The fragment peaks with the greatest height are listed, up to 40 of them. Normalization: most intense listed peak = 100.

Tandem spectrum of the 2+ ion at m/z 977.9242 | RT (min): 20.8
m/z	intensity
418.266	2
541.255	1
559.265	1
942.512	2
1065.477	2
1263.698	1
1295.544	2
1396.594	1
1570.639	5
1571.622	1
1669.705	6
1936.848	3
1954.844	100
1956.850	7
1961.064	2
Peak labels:
y4	418.266
y12	1295.544
y13 +T	1396.594
y14 +C[+71.0371]	1570.639
y15 +V	1669.705
prec	1954.844
Putative peptide: EGVVC[+71.0371]TDDGDTC[+57.0215]DVALSK (confidence 40%); else none of these (confidence 60%)
Observed mass: 1953.834 Da

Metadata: Sample from Phytophthora nicotianae. Proteolysis: trypsin. Recorded on timsTOF Pro.